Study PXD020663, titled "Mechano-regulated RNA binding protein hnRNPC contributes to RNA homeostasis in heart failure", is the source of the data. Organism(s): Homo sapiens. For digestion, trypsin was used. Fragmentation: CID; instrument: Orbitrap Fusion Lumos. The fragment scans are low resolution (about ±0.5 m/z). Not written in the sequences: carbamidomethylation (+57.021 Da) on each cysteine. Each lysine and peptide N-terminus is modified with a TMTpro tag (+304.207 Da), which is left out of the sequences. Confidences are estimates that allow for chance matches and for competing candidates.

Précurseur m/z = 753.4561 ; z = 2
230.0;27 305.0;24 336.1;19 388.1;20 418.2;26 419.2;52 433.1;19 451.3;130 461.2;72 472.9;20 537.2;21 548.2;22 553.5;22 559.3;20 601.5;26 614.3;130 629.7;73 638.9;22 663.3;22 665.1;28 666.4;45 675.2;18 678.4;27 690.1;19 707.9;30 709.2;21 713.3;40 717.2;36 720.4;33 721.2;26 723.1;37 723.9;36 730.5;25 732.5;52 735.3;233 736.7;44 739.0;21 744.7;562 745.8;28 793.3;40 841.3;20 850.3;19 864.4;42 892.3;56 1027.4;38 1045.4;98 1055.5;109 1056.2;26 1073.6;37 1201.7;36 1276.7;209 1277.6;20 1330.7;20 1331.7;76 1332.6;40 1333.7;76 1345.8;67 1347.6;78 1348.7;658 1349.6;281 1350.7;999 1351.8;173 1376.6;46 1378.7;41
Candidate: RGFQVYK
How sure: 0.95
PTMs: only the fixed ones
Chemical formula: C58[13C]14H114N14[15N]4O16
Calculated mass: 1504.9011 Da
Precursor error: -2.3 ppm
Cleavages seen: 5 of 6
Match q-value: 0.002
Source protein: Cytochrome c1, heme protein, mitochondrial (CYC1, P08574)
Position in protein: 112-118
Protein's organism: Homo sapiens
Precursor neutral mass: 1504.898 Da
Order not fixed by the main ion series: G2-F3
Matched peaks: 744.7 = precursor-H2O++, 614.3 = y2, 451.3 = y1, 1055.5 = b6, 1045.4 = y6, 461.2 = b1, 892.3 = b5, 864.4 = a5, 793.3 = b4, 713.3 = y3, 665.1 = b3, 841.3 = y4